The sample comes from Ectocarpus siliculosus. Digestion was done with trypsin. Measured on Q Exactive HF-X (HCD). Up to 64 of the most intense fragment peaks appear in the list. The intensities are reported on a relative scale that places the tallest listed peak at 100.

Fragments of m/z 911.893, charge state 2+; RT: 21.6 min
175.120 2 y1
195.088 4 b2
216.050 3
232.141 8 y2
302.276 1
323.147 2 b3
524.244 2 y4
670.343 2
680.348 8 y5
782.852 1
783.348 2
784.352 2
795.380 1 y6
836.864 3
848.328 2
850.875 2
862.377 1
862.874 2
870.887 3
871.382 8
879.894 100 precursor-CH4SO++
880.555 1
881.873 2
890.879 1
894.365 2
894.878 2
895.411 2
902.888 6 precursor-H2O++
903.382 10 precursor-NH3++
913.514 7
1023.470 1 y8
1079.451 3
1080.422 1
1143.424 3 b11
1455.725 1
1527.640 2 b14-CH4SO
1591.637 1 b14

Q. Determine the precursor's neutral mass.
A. The calculation (m/z − 1.00728) × 2 returns 1821.771 Da.

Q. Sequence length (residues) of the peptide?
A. Residue count: 16.

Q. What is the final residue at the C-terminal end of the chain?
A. It is arginine (R).

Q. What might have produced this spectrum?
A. GHQGGSM(+15.99)EVEDRYEGR
Confidence: 99%

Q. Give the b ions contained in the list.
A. b2, b3, b11 and b14.

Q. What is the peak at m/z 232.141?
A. m/z 232.141 is assigned as y2, that is, the last 2 residues (GR), charge 1+.

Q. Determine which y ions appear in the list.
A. y1, y2, y4, y5, y6 and y8.

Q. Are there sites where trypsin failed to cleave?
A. Yes: after R12 (1 in all).